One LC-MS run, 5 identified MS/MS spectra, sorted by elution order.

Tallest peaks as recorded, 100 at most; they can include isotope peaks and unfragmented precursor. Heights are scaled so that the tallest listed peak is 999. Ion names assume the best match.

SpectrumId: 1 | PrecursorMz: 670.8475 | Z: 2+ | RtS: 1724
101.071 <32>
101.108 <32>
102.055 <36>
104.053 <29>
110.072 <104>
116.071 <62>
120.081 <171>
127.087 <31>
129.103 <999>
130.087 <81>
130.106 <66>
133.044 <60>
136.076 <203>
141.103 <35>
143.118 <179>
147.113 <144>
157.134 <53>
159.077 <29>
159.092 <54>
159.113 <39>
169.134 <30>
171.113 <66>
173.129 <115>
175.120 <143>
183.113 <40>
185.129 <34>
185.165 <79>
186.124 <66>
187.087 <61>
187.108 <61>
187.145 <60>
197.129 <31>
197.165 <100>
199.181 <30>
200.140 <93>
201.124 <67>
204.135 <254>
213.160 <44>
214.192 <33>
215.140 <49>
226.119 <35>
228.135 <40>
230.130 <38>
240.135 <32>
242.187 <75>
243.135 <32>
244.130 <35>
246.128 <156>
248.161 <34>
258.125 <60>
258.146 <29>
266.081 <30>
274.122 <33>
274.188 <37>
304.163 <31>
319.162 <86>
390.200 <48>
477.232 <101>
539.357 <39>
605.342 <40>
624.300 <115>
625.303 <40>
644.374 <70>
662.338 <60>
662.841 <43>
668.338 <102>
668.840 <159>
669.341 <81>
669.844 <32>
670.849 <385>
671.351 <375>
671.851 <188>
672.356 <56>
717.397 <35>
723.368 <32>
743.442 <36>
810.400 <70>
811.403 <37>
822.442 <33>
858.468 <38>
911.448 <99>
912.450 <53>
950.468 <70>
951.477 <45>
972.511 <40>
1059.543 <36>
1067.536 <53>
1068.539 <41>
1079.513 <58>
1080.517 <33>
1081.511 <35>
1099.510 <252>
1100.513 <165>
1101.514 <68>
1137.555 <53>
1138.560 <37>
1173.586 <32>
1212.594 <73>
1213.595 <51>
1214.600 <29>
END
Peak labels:
147.11: y1 +K
204.14: y2 +G
319.16: y3 +D
390.20: y4 +A
477.23: y5 +S
624.30: y6 +F
723.37: y7 +V
810.40: y8 +S
911.45: y9 +T
1099.51: y11 +GM
1212.59: y12 +I
242.19: b2 +KI
717.40: b7
1137.56: b11
129.10: y1-H2O
130.09: y1-NH3
186.12: y2-H2O
187.11: y2-NH3
101.11: a1
214.19: a2
662.34: precursor-NH3(2+)
670.85: precursor(2+)
104.05: imm M
120.08: imm F
130.11: y1-H2O+i
625.30: y6+i
662.84: precursor-NH3(2+)+i
671.35: precursor(2+)+i
671.85: precursor(2+)+2i
672.36: precursor(2+)+3i
811.40: y8+i
912.45: y9+i
1100.51: y11+i
1101.51: y11+2i
1138.56: b11+i
1213.60: y12+i
1214.60: y12+2i
Leading candidate: KIGMTSVFSADGK
Probability correct: 99%
Mass error: -0.1 ppm | Matched intensity: 56%

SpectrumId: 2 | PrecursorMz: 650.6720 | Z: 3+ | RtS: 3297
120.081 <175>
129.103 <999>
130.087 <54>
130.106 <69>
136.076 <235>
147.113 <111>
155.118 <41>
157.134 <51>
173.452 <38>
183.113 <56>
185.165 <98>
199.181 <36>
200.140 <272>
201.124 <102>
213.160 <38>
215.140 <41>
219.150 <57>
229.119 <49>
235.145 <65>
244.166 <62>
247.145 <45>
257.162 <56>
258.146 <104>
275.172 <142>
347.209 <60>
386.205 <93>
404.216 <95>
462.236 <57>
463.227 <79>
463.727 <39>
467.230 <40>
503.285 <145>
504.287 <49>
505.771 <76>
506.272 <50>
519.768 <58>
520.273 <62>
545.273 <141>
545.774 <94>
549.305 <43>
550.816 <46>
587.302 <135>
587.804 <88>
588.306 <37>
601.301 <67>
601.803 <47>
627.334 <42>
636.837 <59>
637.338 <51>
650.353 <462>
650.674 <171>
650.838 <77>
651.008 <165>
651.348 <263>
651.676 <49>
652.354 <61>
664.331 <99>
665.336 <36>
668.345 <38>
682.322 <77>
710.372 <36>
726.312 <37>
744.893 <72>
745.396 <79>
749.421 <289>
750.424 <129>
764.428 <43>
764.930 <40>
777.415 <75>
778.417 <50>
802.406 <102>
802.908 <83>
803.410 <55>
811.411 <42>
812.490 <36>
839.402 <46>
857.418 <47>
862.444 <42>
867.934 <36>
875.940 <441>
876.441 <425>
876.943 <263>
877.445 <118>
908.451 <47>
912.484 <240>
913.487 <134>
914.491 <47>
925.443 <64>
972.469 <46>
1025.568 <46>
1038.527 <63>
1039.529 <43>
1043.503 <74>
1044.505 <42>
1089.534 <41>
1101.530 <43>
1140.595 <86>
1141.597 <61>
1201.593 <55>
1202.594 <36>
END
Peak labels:
147.11: y1 +K
275.17: y2 +Q
404.22: y3 +E
503.29: y4 +V
749.42: y6 +VF
912.48: y7 +Y
1025.57: y8 +I
1140.60: y9 +D
744.89: y12(2+) +GYK
802.41: y13(2+) +D
875.94: y14(2+) +F
200.14: b2 +AK
347.21: b3 +F
462.24: b4 +D
682.32: b6 +GY
925.44: b8 +KD
463.23: b8(2+)
1038.53: b9 +I
519.77: b9(2+)
1201.59: b10 +Y
601.30: b10(2+)
129.10: y1-H2O
130.09: y1-NH3
257.16: y2-H2O
258.15: y2-NH3
386.21: y3-H2O
183.11: b2-NH3
650.67: precursor(3+)
201.12: int DI-CO
219.15: int VF-CO
229.12: int DI
247.15: int VF
120.08: imm F
136.08: imm Y
130.11: y1-H2O+i
463.73: b8(2+)+i
504.29: y4+i
520.27: b9(2+)+i
601.80: b10(2+)+i
651.01: precursor(3+)+i
651.35: precursor(3+)+2i
745.40: y12(2+)+i
750.42: y6+i
802.91: y13(2+)+i
803.41: y13(2+)+2i
876.44: y14(2+)+i
876.94: y14(2+)+2i
877.45: y14(2+)+3i
913.49: y7+i
914.49: y7+2i
1039.53: b9+i
1141.60: y9+i
1202.59: b10+i
Leading candidate: AKFDGYKDIYVFVEQK
Probability correct: 99%
Mass error: +0.4 ppm | Matched intensity: 70%

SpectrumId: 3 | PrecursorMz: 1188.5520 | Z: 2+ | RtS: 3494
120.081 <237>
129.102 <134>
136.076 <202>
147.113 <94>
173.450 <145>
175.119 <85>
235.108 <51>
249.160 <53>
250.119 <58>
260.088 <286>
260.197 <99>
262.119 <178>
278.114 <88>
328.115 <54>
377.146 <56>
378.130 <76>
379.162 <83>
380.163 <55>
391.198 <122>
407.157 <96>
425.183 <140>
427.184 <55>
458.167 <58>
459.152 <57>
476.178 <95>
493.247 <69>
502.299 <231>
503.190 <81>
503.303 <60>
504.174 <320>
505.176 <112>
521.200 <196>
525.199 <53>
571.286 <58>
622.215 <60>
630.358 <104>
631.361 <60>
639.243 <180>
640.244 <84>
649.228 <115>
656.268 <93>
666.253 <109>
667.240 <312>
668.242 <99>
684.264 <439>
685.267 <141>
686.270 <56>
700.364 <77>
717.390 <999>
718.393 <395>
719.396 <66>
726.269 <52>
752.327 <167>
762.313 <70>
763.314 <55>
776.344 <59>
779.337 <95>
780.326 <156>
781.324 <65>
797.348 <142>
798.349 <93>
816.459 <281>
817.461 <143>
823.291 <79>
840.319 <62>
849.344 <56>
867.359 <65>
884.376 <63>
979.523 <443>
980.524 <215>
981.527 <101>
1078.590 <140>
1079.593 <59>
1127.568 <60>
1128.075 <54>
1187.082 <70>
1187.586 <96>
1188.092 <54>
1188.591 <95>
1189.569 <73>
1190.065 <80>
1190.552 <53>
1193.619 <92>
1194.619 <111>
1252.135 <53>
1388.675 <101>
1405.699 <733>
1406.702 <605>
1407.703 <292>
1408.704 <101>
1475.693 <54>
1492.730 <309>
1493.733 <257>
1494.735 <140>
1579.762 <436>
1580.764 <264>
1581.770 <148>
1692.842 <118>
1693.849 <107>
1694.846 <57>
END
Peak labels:
147.11: y1 +K
260.20: y2 +I
502.30: y4 +NQ
630.36: y5 +Q
717.39: y6 +S
816.46: y7 +V
979.52: y8 +Y
1078.59: y9 +V
1193.62: y10 +D
1405.70: y12 +PD
1492.73: y13 +S
1579.76: y14 +S
1692.84: y15 +L
260.09: b3 +SGD
407.16: b4 +F
521.20: b5 +N
684.26: b6 +Y
797.35: b7 +L
884.38: b8 +S
129.10: y1-H2O
700.36: y6-NH3
1388.68: y12-NH3
1475.69: y13-NH3
503.19: b5-H2O
504.17: b5-NH3
666.25: b6-H2O
667.24: b6-NH3
779.34: b7-H2O
780.33: b7-NH3
867.36: b8-NH3
379.16: a4
656.27: a6
250.12: int NY-CO
262.12: int FN
278.11: int NY
328.12: int PDD
377.15: int DFN
391.20: int NYL
425.18: int FNY
427.18: int PDDV
120.08: imm F
136.08: imm Y
503.30: y4+i
505.18: b5-NH3+i
631.36: y5+i
668.24: b6-NH3+i
685.27: b6+i
686.27: b6+2i
718.39: y6+i
719.40: y6+2i
781.32: b7-NH3+i
798.35: b7+i
817.46: y7+i
980.52: y8+i
981.53: y8+2i
1079.59: y9+i
1194.62: y10+i
1406.70: y12+i
1407.70: y12+2i
1408.70: y12+3i
1493.73: y13+i
1494.74: y13+2i
1580.76: y14+i
1581.77: y14+2i
1693.85: y15+i
1694.85: y15+2i
Leading candidate: SGDFNYLSSPDDVYVSQNQIK
Probability correct: 99%
Mass error: -1.0 ppm | Matched intensity: 82%

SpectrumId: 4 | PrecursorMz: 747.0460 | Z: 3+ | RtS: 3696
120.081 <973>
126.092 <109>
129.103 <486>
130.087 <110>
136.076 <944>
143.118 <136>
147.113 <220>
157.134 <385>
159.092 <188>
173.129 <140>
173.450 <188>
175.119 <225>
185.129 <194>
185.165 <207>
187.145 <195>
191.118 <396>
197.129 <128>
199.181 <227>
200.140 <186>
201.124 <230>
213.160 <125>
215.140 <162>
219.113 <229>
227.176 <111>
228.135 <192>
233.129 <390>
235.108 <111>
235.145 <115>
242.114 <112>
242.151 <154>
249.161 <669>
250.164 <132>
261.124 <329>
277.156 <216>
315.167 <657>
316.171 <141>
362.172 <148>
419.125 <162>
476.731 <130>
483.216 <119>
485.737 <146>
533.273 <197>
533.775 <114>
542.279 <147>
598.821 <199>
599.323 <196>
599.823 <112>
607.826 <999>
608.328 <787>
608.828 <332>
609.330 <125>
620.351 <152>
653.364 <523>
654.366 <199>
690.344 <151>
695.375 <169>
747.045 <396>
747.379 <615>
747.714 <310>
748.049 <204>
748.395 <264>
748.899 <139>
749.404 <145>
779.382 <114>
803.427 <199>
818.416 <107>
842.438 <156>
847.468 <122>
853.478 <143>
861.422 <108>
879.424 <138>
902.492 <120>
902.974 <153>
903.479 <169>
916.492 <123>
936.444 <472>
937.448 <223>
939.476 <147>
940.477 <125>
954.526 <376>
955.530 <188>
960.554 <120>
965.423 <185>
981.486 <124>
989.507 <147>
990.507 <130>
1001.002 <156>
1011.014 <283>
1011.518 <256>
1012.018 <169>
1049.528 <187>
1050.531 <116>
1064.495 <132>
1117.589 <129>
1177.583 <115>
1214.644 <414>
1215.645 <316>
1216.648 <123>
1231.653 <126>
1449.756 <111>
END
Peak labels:
147.11: y1 +K
690.34: y6
803.43: y7 +I
902.49: y8 +V
1231.65: y11 +TDL
1449.76: y13 +AF
902.97: y17(2+)
1011.01: y19(2+) +SE
219.11: b2 +FA
861.42: b9
129.10: y1-H2O
130.09: y1-NH3
191.12: a2
747.05: precursor(3+)
120.08: imm F
747.38: precursor(3+)+i
747.71: precursor(3+)+2i
748.05: precursor(3+)+3i
903.48: y17(2+)+i
1011.52: y19(2+)+i
1012.02: y19(2+)+2i
Leading candidate: FASEGANIAFTDLVIDENGKK
Probability correct: 99%
Mass error: -0.3 ppm | Matched intensity: 25%

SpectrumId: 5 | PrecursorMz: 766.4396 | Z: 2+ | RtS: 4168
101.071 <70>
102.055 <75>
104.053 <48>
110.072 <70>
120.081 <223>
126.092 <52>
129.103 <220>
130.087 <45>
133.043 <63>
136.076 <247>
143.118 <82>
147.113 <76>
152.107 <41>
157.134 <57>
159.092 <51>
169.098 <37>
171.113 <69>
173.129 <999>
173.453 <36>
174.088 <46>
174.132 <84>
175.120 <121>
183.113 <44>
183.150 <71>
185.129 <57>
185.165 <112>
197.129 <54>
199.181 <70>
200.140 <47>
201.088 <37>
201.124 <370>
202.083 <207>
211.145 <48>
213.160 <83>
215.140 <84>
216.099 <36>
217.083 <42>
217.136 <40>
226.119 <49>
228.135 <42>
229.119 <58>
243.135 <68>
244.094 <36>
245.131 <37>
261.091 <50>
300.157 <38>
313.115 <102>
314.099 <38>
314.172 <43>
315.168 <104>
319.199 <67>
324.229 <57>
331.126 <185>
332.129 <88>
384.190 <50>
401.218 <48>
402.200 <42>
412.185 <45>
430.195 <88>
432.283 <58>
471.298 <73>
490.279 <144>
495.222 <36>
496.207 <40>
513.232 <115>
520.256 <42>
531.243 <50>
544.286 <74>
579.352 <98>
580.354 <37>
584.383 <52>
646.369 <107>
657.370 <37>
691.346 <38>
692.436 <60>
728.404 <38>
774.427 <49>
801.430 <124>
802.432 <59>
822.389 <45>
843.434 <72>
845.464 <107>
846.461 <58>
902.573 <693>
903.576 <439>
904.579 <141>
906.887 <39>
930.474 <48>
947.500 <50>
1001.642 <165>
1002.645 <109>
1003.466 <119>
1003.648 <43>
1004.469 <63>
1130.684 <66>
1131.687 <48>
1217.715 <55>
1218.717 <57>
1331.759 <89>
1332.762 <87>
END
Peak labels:
147.11: y1 +K
319.20: y3 +TA
432.28: y4 +L
579.35: y5 +F
692.44: y6 +I
902.57: y8 +PI
1001.64: y9 +V
1130.68: y10 +E
1217.72: y11 +S
1331.76: y12 +N
201.12: b2 +TV
315.17: b3 +N
402.20: b4 +S
531.24: b5 +E
129.10: y1-H2O
130.09: y1-NH3
200.14: y2-H2O
183.11: b2-H2O
384.19: b4-H2O
513.23: b5-H2O
173.13: a2
174.09: int NS-CO
183.15: int PI-CO
197.13: int VP
202.08: int NS
211.15: int PI
215.14: int LT
217.08: int SE
229.12: int EV
313.12: int NSE-H2O
324.23: int PII
331.13: int NSE
430.20: int VNSE
471.30: int PIIF
584.38: int PIIFL
102.06: imm E
120.08: imm F
174.13: a2+i
332.13: int NSE+i
580.35: y5+i
903.58: y8+i
904.58: y8+2i
1002.65: y9+i
1003.65: y9+2i
1131.69: y10+i
1218.72: y11+i
1332.76: y12+i
Leading candidate: TVNSEVPIIFLTAK
Probability correct: 99%
Mass error: -0.7 ppm | Matched intensity: 65%

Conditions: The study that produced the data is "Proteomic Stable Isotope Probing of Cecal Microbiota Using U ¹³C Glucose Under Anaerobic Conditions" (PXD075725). Sample conditions: organism: mouse cecal microbiota; treatment: 100% U-13C glucose labelling; medium: deoxygenated M9 medium with 0.3 g/L sodium thioglycolate; setting: anaerobic incubation. The digest was prepared with trypsin. The mass spectrometer used was Orbitrap Fusion Lumos, with HCD as the fragmentation method.